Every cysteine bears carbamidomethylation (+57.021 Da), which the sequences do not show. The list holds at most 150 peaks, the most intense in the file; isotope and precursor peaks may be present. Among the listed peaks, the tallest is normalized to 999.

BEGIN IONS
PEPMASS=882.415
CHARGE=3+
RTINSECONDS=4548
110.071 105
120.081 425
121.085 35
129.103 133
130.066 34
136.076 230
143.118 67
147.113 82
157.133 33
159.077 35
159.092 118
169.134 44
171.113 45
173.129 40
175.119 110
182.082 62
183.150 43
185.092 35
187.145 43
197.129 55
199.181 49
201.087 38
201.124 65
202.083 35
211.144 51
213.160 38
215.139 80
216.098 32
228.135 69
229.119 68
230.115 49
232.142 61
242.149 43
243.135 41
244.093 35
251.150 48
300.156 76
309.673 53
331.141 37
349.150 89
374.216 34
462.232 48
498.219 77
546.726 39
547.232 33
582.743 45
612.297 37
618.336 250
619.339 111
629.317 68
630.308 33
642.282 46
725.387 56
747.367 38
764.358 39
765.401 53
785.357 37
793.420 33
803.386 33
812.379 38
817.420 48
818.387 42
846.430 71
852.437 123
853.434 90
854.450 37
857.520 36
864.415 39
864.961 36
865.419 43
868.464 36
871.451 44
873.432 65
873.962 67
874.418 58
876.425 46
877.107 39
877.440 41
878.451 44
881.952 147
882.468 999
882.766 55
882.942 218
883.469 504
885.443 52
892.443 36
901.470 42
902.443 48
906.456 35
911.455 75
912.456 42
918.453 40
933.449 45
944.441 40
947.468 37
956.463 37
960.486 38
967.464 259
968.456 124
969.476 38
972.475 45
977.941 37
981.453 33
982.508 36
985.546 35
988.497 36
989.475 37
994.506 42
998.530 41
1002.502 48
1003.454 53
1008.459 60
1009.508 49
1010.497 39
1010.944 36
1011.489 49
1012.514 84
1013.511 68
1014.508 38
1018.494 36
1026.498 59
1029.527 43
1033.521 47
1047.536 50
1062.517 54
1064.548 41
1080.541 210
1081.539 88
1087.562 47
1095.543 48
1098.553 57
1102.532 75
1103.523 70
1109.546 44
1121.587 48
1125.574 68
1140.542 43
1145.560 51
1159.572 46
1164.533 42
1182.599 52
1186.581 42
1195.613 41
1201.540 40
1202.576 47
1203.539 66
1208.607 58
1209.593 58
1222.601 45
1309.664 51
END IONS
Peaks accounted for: 175.119 -> y1 +R; 232.142 -> y2 +G; 374.216 -> y4 +AA; 618.336 -> y6 +PF; 309.673 -> y6(2+); 765.401 -> y7 +F; 852.437 -> y8 +S; 967.464 -> y9 +D; 1080.541 -> y10 +L; 1208.607 -> y11 +Q; 1309.664 -> y12 +T; 202.083 -> b2 +NS; 349.150 -> b3 +F; 462.232 -> b4 +L; 764.358 -> b7 +SQS; 1140.542 -> y21-NH3(2+); 331.141 -> b3-H2O; 120.081 -> F immonium; 159.092 -> W immonium; 121.085 -> F immonium+i; 619.339 -> y6+i; 853.434 -> y8+i; 1081.539 -> y10+i
Peptide: NSFLSQSWGAEETQLDSFPFAAGR
Certainty: 0.99
Mods: none
Elemental formula: C118H169N31O39
Explained intensity: 23%
Bonds covered: 14 of 23
Neutral mass: 2644.223 Da
Order not fixed by the main ion series: N1-S2, S5-S7, W8-E12, P19-F20

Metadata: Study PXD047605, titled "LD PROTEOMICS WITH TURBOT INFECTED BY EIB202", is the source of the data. Sample organism: Scophthalmus maximus. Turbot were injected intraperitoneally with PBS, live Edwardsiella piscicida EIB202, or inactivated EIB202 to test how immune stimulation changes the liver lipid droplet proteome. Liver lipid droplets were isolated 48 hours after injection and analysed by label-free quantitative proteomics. The sample: material: liver lipid droplets; time: 48 hours post-injection; treatment: PBS injection (control). The digest was prepared with trypsin. The fragmentation method was HCD, and the measurements were made on Q Exactive HF.